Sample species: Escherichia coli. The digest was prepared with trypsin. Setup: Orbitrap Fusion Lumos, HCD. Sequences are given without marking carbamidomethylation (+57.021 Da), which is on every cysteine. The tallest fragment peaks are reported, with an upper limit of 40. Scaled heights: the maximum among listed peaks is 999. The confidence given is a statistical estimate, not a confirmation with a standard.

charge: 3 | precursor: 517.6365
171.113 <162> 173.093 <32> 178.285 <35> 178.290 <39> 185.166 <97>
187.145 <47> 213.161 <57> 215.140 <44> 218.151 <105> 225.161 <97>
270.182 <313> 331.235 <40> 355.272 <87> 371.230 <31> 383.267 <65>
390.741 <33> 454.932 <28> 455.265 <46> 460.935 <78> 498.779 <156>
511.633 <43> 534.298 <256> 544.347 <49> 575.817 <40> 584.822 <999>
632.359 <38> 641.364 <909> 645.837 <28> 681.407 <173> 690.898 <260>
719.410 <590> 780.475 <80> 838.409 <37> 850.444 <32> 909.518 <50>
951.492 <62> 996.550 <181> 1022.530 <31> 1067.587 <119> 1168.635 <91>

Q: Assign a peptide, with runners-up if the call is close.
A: LGVITASEVHNVIAK - secure

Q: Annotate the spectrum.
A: y_2 = 218.151 | y_3 = 331.235 | y_5 = 544.347 | y_6 = 681.407 | y_7 = 780.475 | y_7²⁺ = 390.741 | y_8 = 909.518 | y_8²⁺ = 455.265 | y_9 = 996.550 | y_9²⁺ = 498.779 | y_10 = 1067.587 | y_10²⁺ = 534.298 | y_11 = 1168.635 | y_11²⁺ = 584.822 | y_12²⁺ = 641.364 | y_13²⁺ = 690.898 | y_13³⁺ = 460.935 | y_14²⁺ = 719.410 | b_2 = 171.113 | b_3 = 270.182 | b_4 = 383.267 | y_11-H2O²⁺ = 575.817 | y_12-H2O²⁺ = 632.359 | a_4 = 355.272 | parent-H2O³⁺ = 511.633 | internal TA = 173.093 | internal VI-CO = 185.166 | internal IT-CO = 187.145 | internal VI = 213.161 | internal IT = 215.140 | internal GVIT = 371.230